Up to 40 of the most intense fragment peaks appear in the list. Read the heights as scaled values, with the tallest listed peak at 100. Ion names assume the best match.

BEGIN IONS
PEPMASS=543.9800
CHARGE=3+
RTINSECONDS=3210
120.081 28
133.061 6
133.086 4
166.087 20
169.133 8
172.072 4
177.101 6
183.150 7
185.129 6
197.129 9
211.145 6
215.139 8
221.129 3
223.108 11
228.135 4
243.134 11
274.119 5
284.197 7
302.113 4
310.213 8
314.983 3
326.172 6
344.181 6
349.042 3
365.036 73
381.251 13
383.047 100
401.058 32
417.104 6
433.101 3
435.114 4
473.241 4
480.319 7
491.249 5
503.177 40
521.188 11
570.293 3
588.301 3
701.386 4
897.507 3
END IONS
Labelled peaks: y1 +F = 166.09, y2 +G = 223.11, b2 +IE = 243.13, b3 +T = 344.18, b4 +F = 491.25, b5 +P = 588.30, b6 +L = 701.39, b8 +PV = 897.51, b3-H2O = 326.17, b4-H2O = 473.24, b5-H2O = 570.29, a2 = 215.14, internal VIA = 284.20, internal LPV = 310.21, internal PVIA = 381.25, internal PVIAV = 480.32, F immonium = 120.08
Matches:
- IETFPLPVIAVINGF, very high, 99%
Elemental formula: C80H124N16O20; Calculated monoisotopic mass: 1628.9178 Da; Precursor mass error: +0.2 ppm; Bonds covered: 8 of 14; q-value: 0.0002; Observed mass: 1628.918 Da; Order not shown by the fragments: I1-E2, P7-V8, I9-N13

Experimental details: Proteolysis: trypsin. The instrument was Q Exactive HF, and the fragmentation method was HCD.